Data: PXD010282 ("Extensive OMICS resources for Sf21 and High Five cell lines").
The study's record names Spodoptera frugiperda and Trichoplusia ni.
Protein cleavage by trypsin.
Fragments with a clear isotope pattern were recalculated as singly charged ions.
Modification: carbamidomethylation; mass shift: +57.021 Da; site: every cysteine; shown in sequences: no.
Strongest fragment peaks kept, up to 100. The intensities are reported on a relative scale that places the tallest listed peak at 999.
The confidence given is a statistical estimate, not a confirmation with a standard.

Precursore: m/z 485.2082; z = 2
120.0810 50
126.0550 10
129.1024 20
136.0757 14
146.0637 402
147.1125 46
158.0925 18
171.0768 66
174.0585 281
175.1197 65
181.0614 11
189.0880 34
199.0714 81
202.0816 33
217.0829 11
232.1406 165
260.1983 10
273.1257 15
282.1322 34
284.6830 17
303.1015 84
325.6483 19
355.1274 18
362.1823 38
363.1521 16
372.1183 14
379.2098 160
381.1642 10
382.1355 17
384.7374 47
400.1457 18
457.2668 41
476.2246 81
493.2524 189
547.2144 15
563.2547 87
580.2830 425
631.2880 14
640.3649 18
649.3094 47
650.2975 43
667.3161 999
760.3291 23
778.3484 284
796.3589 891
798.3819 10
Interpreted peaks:
667.3161 y6
796.3589 y7
580.2830 y5
146.0637 a1
778.3484 y7-H2O
174.0585 b1
493.2524 y4
232.1406 y2
379.2098 y3
563.2547 y5-NH3
303.1015 b2
476.2246 y4-NH3
199.0714 int ES-H2O
175.1197 y1
120.0810 imm. F
649.3094 y6-H2O
362.1823 y3-NH3
282.1322 y5-NH3 2+
189.0880 int ES-CO
202.0816 int SN
325.6483 y6-NH3 2+
158.0925 y1-NH3
217.0829 int ES
Best hit: (+42.01)-MESSNFGR
ID confidence: 0.99
Theoretical neutral mass: 968.4022 Da | Precursor mass error: -0.3 ppm | Bonds covered: 7 of 7 | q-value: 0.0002 | Source protein: Regulation of enolase protein 1-like (LOC113505120, A0A7E5WRP3) | Taxon: Trichoplusia ni | Residues the ladder does not order: none